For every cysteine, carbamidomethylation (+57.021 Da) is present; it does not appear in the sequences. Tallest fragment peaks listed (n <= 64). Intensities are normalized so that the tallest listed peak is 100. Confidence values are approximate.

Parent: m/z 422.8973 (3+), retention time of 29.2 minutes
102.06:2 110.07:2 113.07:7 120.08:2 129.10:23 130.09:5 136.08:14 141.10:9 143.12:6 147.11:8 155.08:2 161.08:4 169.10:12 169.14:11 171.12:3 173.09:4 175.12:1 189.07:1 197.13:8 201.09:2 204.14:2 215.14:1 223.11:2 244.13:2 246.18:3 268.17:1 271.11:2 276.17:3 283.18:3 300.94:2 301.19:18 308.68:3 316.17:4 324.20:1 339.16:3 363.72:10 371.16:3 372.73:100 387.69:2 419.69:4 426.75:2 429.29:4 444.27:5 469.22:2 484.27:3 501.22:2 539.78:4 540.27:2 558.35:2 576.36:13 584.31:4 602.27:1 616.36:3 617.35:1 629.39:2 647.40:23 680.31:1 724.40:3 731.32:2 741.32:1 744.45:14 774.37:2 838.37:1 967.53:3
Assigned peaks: y1 = 147.11; y2 = 246.18; y6 = 724.40; y7^2+ = 426.75; y8 = 967.53; y8^2+ = 484.27; y10^2+ = 584.31; b2 = 171.12; y1-H2O = 129.10; y1-NH3 = 130.09; y9-H2O^2+ = 539.78; y9-NH3^2+ = 540.27; a2 = 143.12; imm. E = 102.06; imm. Y = 136.08
Suggested sequence: VAEN(deam)KDTYVVK
Estimated confidence: fairly confident
Mods: deamidation on N4
Elemental formula: C56H91N13O20
Error: +15.6 ppm
Intensity explained: 21%
Protein match: Endopeptidase p60 (CNY62_03815, A0A1D2L2U8)
Residues: 71-81
Taxon: Brochothrix thermosphacta
Observed mass: 1265.670 Da

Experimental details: The sample: material: bacterial cells; medium: meat simulation medium; time: exponential growth phase. The proteins had been digested by trypsin. Measured on Q Exactive HF-X (HCD).